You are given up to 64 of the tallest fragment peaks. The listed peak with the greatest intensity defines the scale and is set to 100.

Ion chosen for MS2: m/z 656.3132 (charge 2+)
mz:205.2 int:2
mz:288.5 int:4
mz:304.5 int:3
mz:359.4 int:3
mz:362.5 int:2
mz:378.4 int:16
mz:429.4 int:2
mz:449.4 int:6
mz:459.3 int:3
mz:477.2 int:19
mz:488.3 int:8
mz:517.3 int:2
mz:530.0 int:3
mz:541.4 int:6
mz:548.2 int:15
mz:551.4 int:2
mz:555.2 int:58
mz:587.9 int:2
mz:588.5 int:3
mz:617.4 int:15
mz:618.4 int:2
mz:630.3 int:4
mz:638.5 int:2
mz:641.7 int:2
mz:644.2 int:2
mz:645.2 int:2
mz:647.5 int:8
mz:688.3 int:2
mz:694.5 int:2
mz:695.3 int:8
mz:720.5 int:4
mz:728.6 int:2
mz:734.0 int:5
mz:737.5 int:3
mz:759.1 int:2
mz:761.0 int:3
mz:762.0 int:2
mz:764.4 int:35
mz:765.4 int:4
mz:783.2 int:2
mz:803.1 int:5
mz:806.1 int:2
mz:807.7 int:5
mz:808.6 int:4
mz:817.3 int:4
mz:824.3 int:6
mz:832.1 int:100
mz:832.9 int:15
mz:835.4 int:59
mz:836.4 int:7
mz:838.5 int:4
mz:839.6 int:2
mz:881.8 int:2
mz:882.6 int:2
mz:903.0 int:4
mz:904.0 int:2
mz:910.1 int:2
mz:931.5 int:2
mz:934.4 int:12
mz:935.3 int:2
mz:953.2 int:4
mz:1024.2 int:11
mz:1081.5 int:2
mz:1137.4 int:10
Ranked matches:
  DDFVAFEEAIR, high, 99%
Chemical formula: C59H86N14O20; Monoisotopic mass: 1310.6143 Da; Precursor mass error: -1.9 ppm; Intensity explained: 47%; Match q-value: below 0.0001; Observed mass: 1310.612 Da; Order not shown by the fragments: none
Explained peaks: 378.4 -> b3 | 477.2 -> b4 | 488.3 -> y4 | 541.4 -> y9++ | 548.2 -> b5 | 617.4 -> y5 | 618.4 -> y5 iso1 | 647.5 -> prec-H2O++ | 695.3 -> b6 | 764.4 -> y6 | 765.4 -> y6 iso1 | 817.3 -> y7-H2O | 824.3 -> b7 | 835.4 -> y7 | 836.4 -> y7 iso1 | 934.4 -> y8 | 953.2 -> b8 | 1024.2 -> b9 | 1137.4 -> b10

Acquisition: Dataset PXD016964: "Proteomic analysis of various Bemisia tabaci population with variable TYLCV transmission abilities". The sample originates from Bemisia tabaci. Conditions of this sample: material: whole adult insects; medium: cotton seedlings. The digestion used trypsin. Instrument = LTQ Orbitrap Velos. Fragment tolerance: 0.5 m/z.